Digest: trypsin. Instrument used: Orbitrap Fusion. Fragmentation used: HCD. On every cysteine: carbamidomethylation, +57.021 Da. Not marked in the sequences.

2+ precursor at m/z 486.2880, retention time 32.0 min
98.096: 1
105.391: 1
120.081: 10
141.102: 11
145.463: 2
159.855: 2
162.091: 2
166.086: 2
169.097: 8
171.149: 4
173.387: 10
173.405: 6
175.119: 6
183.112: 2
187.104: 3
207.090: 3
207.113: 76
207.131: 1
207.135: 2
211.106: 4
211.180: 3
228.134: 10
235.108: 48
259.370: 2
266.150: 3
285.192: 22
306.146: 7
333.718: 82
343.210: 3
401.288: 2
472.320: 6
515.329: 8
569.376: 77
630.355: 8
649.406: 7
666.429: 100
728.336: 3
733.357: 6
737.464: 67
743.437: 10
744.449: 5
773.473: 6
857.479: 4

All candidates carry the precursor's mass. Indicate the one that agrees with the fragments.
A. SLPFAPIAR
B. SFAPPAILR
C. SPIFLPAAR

The answer is B, SFAPPAILR. Tally of matched b and y ions: 1 for A, 10 for B and 1 for C.

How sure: 99%
Explained peaks: immonium F = 120.081, internal AP-CO = 141.102, internal AP = 169.097, y1 = 175.119, a2 = 207.113, b2 = 235.108, internal APP = 266.150, y5^2 = 285.192, b3 = 306.146, y6^2 = 333.718, y3 = 401.288, y4 = 472.320, y5 = 569.376, y6-NH3 = 649.406, y6 = 666.429, y7 = 737.464